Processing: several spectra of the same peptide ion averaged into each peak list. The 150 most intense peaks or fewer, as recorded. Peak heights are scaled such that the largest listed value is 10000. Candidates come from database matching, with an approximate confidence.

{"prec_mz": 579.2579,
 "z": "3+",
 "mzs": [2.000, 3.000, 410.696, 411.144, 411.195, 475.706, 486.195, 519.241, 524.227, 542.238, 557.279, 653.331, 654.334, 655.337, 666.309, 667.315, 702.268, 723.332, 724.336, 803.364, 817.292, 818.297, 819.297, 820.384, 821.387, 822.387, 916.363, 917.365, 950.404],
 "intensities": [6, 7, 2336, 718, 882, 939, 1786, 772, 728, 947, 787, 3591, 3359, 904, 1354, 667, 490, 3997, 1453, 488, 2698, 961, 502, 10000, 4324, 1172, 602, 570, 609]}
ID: EDSPLC(+57.02)DVPGFENTR, probability 0.99
Calculated mass: 1734.7519 Da | Share of listed intensity explained: 79% | Backbone bonds with an ion: 7 of 14
Explained peaks: 519.241 = y4; 666.309 = y5; 723.332 = y6; 820.384 = y7; 410.696 = y7²⁺; 542.238 = b5; 702.268 = b6; 817.292 = b7; 916.363 = b8; 803.364 = y7-NH3; 411.144 = b4-H2O; 524.227 = b5-H2O; 486.195 = int(PLC(+57.02)D); 411.195 = y7²⁺ iso1; 667.315 = y5 iso1; 724.336 = y6 iso1; 818.297 = b7 iso1; 819.297 = b7 iso2; 821.387 = y7 iso1; 822.387 = y7 iso2; 917.365 = b8 iso1

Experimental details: The sample was sourced from Zea mays. Ions fragmented via CID.